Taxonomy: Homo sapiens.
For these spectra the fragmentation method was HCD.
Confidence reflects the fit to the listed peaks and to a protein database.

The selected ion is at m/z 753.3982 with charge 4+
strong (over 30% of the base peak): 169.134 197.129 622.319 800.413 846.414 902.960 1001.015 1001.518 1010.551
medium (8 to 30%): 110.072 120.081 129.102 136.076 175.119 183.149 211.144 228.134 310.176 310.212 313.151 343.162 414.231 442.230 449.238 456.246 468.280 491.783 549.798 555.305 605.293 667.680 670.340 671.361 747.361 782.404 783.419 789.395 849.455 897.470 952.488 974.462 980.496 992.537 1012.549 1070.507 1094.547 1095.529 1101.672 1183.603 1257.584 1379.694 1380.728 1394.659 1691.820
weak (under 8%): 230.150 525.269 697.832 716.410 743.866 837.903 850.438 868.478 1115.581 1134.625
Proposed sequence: AGVDVTKEPIPVLPTVHYNMGGIPTNYK 0.99
Monoisotopic mass: 3009.5634 Da | Mass error: +0.1 ppm | Intensity explained: 78% | Cleavages seen: 17 of 27 | Organism: Homo sapiens | Observed mass: 3009.564 Da | Order not shown by the fragments: A1-V3, T6-E8, P14-T15, Y18-N19, G21-I23, T25-N26, Y27-K28
Peak identities: 110.072 (imm H), 129.102 (y1-H2O), 136.076 (imm Y), 169.134 (PV-CO internal), 183.149 (PI-CO internal), 197.129 (PV internal), 211.144 (PI internal), 228.134 (b3), 230.150 (TK internal), 310.176 (y2), 310.212 (IPV internal), 313.151 (PTN internal), 343.162 (b4), 442.230 (b5), 449.238 (b9^2+), 456.246 (TKEP internal), 468.280 (KEPI internal), 525.269 (y4), 605.293 (y5-NH3), 622.319 (y5), 667.680 (y18^3+), 697.832 (y12^2+), 747.361 (y13^2+), 782.404 (b8-H2O), 800.413 (b8), 837.903 (y15-NH3^2+), 846.414 (y15^2+), 849.455 (y8), 868.478 (b17-H2O^2+), 897.470 (b9), 902.960 (y16^2+), 952.488 (y17^2+), 980.496 (y9), 992.537 (b10-H2O), 1001.015 (y18^2+), 1001.518 (y18^2+ 13C), 1010.551 (b10), 1257.584 (y11), 1394.659 (y12), 1691.820 (y15)